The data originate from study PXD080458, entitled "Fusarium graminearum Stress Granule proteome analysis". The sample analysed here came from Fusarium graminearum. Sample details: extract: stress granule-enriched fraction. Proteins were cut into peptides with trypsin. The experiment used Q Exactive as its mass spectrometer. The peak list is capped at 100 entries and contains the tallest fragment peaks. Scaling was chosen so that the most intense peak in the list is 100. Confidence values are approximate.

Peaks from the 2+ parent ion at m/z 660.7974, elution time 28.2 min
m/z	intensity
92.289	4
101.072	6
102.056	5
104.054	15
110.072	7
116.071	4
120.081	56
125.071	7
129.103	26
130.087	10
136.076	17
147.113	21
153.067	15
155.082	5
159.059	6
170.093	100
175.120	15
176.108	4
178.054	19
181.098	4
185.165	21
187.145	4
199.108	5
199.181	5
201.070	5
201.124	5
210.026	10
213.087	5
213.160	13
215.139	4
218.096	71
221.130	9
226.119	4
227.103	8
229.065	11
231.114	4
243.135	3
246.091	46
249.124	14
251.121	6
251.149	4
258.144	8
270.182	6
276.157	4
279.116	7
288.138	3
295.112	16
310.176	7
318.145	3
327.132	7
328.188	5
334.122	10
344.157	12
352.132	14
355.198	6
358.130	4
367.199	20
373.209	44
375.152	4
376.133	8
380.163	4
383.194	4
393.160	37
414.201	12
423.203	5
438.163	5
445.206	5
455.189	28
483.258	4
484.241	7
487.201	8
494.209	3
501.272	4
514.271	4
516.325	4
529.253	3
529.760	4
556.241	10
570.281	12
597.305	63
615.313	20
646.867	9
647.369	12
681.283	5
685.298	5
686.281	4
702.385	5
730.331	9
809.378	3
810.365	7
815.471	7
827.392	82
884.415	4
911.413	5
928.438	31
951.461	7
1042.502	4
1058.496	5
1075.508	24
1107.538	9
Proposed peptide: NMFTPDNQPEK
ID confidence: high, 99%
Mods: none; Calculated mass: 1319.5816 Da; Share of listed intensity explained: 60%; Organism: Gibberella zeae; Observed mass: 1319.580 Da
Assigned peaks: 101.072 Q immonium | 102.056 E immonium | 104.054 M immonium | 120.081 F immonium | 129.103 y1-H2O | 130.087 y1-NH3 | 147.113 y1 | 181.098 internal TP-H2O | 199.108 internal TP | 213.087 internal PD | 218.096 a2 | 221.130 internal FT-CO | 226.119 internal QP | 227.103 internal PE | 229.065 b2-NH3 | 231.114 internal FT-H2O | 246.091 b2 | 249.124 internal FT | 251.121 internal MF-CO | 258.144 y2-H2O | 276.157 y2 | 279.116 internal MF | 327.132 internal PDN | 355.198 y3-H2O | 373.209 y3 | 375.152 b3-H2O | 376.133 b3-NH3 | 380.163 internal MFT | 393.160 b3 | 414.201 y7++ | 455.189 internal PDNQ | 483.258 y4-H2O | 484.241 y4-NH3 | 494.209 b4 | 501.272 y4 | 529.253 y9-H2O++ | 529.760 y9-H2O++ isotope | 597.305 y5-H2O | 615.313 y5 | 681.283 internal PDNQPE | 809.378 y7-H2O | 810.365 y7-NH3 | 827.392 y7 | 911.413 y8-NH3 | 928.438 y8 | 1075.508 y9